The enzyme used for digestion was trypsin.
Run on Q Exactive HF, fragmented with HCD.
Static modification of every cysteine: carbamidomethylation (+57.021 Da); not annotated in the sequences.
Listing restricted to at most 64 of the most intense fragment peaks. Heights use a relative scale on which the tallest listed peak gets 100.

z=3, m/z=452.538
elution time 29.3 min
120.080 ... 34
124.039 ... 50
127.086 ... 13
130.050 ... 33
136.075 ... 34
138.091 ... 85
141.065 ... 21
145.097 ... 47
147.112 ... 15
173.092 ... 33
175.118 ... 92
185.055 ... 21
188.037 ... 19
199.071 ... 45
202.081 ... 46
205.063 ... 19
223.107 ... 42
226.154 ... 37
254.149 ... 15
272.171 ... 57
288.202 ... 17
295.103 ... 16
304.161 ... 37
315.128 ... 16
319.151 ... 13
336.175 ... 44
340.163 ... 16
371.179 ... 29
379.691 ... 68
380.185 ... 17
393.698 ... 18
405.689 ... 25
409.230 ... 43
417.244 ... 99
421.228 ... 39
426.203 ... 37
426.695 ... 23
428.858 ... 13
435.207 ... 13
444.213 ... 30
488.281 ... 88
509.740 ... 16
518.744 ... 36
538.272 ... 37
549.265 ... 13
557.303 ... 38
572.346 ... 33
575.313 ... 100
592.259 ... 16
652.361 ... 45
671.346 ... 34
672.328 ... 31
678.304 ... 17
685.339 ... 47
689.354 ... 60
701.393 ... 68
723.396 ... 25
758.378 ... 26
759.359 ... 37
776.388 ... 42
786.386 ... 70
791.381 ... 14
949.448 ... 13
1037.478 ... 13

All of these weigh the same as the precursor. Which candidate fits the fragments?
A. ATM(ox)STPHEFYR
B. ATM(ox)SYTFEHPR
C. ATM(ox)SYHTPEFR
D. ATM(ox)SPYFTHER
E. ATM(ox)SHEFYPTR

Option B: ATM(ox)SYTFEHPR. Looking at matched b and y ions, we get 5 for A, 11 for B, 7 for C, 6 for D and 5 for E.

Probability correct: 0.99
Peak annotations: {"immonium F": 120.080, "immonium Y": 136.075, "a_2": 145.097, "b_2": 173.092, "y_1": 175.118, "y_2": 272.171, "y_6 2+": 393.698, "y_3": 409.230, "y_10 3+": 428.858, "y_8-H2O 2+": 509.740, "y_8 2+": 518.744, "y_4": 538.272, "y_9 2+": 592.259, "prec 2+": 678.304, "y_5": 685.339, "y_6": 786.386, "y_7": 949.448}